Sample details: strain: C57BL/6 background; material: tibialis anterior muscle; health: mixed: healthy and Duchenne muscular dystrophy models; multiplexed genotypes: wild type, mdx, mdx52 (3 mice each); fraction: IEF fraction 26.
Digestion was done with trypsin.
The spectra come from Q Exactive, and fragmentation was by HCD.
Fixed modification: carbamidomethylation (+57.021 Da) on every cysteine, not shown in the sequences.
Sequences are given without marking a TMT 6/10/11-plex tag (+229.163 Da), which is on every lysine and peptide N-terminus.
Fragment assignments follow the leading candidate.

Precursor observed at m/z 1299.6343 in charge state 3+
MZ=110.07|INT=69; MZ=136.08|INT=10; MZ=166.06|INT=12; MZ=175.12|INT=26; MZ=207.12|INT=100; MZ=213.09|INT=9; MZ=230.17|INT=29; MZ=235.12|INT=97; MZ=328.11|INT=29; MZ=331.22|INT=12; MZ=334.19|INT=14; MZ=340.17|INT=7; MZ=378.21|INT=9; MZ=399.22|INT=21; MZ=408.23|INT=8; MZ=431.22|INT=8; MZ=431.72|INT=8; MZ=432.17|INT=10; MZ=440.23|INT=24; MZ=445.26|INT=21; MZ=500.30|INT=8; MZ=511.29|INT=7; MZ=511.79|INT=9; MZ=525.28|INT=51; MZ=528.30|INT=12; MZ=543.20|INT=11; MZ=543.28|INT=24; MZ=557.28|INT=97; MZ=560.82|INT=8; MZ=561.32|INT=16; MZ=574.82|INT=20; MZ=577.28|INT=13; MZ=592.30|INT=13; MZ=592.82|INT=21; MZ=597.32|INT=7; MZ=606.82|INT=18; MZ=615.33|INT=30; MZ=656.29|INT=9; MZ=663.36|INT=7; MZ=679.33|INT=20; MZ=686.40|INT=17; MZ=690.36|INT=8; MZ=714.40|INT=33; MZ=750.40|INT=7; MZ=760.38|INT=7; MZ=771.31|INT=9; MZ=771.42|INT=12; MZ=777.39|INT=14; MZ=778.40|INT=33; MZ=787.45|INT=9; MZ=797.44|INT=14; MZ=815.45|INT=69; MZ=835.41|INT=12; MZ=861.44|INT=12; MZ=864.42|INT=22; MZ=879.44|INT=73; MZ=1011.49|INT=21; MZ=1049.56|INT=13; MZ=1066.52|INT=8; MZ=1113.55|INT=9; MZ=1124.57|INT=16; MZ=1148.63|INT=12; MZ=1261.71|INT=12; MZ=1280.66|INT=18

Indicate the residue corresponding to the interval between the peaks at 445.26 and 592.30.
Observed 147.04, residue mass 147.04, matched to methionine (M) with oxidation.

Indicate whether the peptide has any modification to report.
Yes, the following: oxidation on M4.

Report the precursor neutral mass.
The neutral mass is 3895.881 Da, from (m/z − 1.00728) × 3.

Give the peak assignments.
y1 at 175.12, y4 at 577.28, y5 at 690.36, y6 at 777.39, y7 at 864.42, y8 at 1011.49, y9 at 1124.57, y11 at 1280.66, b1 at 331.22, b3 at 445.26, b4 at 592.30, b5 at 679.33, b6 at 778.40, b7 at 879.44, b9 at 1113.55, b9^2+ at 557.28, b10^2+ at 606.82, b11^2+ at 663.36, b4-64 at 528.30, b5-64 at 615.33, b6-64 at 714.40, b6-18 at 760.38, b7-64 at 815.45, b7-18 at 861.44, b9-64 at 1049.56, b10-64 at 1148.63, b11-64 at 1261.71, a6 at 750.40, internal-PDD at 328.11, internal-PHV at 334.19, internal-PDDSQ at 543.20, internal-PDDSQL at 656.29, imm H at 110.07, imm Y at 136.08, tag ion at 230.17

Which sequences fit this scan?
TGGM[Oxidation]SVTPHVLPDDSQLDTYEQGVLFSSLCLER
Confidence in the match: 0.99

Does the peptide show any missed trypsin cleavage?
It has none.

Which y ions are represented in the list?
y1, y4, y5, y6, y7, y8, y9 and y11.